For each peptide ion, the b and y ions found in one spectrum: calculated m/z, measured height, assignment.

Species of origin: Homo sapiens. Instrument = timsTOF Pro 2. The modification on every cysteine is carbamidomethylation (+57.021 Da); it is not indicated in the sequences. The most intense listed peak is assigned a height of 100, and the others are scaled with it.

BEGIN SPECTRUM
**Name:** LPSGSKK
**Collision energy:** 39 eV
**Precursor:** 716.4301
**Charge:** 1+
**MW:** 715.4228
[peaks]
298.176;100 = b3
570.325;78 = b6
362.240;51 = y3
603.346;51 = y6
419.261;45 = y4
355.198;43 = b4
END SPECTRUM

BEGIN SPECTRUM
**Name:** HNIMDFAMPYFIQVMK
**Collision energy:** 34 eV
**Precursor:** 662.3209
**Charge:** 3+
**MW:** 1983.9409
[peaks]
611.261;100 = b5
1025.549;83 = y8
829.366;75 = b7
758.329;53 = b6
765.433;51 = y6
618.364;37 = y5
928.496;34 = y7
505.280;34 = y4
513.278;30 = y8++
377.222;26 = y3
960.407;23 = b8
496.234;21 = b4
365.193;20 = b3
252.109;19 = b2
578.798;15 = y9++
278.153;14 = y2
610.765;13 = b10++
415.187;10 = b7++
1156.589;10 = y9
1220.523;9 = b10
306.134;7 = b5++
1227.626;7 = y10
1367.591;6 = b11
464.752;6 = y7++
480.707;5 = b8++
529.233;5 = b9++
1057.459;2 = b9
END SPECTRUM

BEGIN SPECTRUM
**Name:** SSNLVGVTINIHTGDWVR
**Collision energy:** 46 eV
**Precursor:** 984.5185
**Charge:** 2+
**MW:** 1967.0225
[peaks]
402.198;100 = b4
289.114;43 = b3
460.267;36 = y3
501.267;36 = b5
870.422;33 = y7
871.488;33 = b9
985.531;28 = b10
657.357;28 = b7
632.315;26 = y5
733.363;22 = y6
1311.680;22 = y11
558.288;22 = b6
983.506;21 = y8
1097.549;20 = y9
1235.674;12 = b12
1508.770;12 = b15
1467.770;11 = y13
1098.615;6 = b11
1210.633;6 = y10
1566.839;5 = y14
1410.749;5 = y12
END SPECTRUM

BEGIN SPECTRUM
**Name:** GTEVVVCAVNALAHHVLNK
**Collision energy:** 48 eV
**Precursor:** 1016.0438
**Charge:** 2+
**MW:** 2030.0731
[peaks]
387.187;100 = b4
747.426;90 = y6
288.119;84 = b3
745.355;64 = b7
374.240;33 = y3
931.547;30 = y8
486.256;29 = b5
1215.696;29 = y11
816.392;17 = b8
1558.779;16 = b15
585.324;14 = b6
END SPECTRUM

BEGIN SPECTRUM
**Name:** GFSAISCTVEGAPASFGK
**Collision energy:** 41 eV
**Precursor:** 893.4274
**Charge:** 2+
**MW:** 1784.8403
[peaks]
606.325;100 = y6
363.166;89 = b4
1310.604;58 = y13
351.203;54 = y3
734.383;46 = y8
563.282;45 = b6
962.494;43 = y10
292.129;40 = b3
476.250;34 = b5
1063.542;32 = y11
1052.472;30 = b10
677.362;27 = y7
863.426;22 = y9
1109.493;21 = b11
509.272;20 = y5
438.235;16 = y4
1423.689;16 = y14
1494.726;15 = y15
1180.530;8 = b12
824.361;7 = b8
723.313;6 = b7
1223.573;6 = y12
END SPECTRUM

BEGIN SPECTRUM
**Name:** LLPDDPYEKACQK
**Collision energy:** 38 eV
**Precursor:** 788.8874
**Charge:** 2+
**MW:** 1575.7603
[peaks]
1023.493;100 = y8
506.239;76 = y4
1350.599;71 = y11
275.171;68 = y2
651.335;58 = b6
1138.520;45 = y9
763.377;42 = y6
943.441;35 = b8
926.440;25 = y7
435.202;24 = y3
1142.573;21 = b10
634.334;19 = y5
554.282;11 = b5
1253.547;10 = y10
END SPECTRUM